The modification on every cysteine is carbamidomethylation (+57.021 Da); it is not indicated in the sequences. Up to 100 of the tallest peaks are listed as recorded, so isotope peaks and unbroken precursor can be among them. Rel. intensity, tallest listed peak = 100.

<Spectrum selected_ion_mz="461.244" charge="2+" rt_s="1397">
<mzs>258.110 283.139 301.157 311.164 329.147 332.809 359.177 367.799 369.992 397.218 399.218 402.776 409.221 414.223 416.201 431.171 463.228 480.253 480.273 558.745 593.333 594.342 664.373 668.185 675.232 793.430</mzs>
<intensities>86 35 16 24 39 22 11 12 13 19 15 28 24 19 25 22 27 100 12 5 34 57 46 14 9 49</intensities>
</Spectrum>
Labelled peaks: 409.221 is y(3), 480.253 is y(4), 593.333 is y(5), 664.373 is y(6), 793.430 is y(7), 397.218 is y(7)^2+, 258.110 is b(3), 329.147 is b(4), 463.228 is y(4)-NH3
Shortlist:
- AGEALASFR [confident, 99%]
Modified residues: none
Monoisotopic mass: 920.4716 Da
Protein: Tetratricopeptide repeat family protein (CCNA_01479, A0A0H3C7F9)
Taxon: Caulobacter vibrioides
Neutral mass: 920.473 Da

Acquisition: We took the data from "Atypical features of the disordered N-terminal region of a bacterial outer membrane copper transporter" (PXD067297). The sample originates from Caulobacter vibrioides NA1000. Sample details: strain: NA1000; medium: PYE. Enzyme: trypsin. MS instrument: timsTOF Pro.